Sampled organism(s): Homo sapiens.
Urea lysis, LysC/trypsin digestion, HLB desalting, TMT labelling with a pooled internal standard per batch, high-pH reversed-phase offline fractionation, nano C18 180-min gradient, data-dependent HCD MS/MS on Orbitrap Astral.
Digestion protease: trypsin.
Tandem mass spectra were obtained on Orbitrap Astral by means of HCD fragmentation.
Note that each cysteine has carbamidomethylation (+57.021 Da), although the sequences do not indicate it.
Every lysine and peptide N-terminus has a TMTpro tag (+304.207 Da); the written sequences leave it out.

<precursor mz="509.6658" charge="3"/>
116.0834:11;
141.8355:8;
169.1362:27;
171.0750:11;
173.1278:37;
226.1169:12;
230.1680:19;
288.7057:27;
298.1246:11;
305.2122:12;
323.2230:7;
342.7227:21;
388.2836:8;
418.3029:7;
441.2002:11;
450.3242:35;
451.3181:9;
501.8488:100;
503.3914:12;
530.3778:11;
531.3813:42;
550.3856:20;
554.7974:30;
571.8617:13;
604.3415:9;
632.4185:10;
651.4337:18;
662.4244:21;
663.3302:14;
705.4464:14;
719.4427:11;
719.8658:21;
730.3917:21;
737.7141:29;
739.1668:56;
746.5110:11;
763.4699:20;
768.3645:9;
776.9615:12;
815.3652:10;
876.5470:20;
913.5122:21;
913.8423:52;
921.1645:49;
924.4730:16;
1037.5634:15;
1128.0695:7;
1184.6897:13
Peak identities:
305.2122: cleaved tag
418.3029: b1
451.3181: y1
503.3914: a2
531.3813: b2
550.3856: y2
651.4337: y3
662.4244: b3
746.5110: y4-H2O
763.4699: b4
876.5470: b5
Putative peptide: ILMTLTVK [near certain]
Formula: C58[13C]14H129N11[15N]4O17S
Calculated monoisotopic mass: 1525.9763 Da
Error: -0.5 ppm
Backbone bonds with an ion: 7 of 7
Protein match: 1-phosphatidylinositol 4,5-bisphosphate phosphodiesterase gamma-2 (PLCG2, P16885)
Residues: 1059-1066
Order not shown by the fragments: none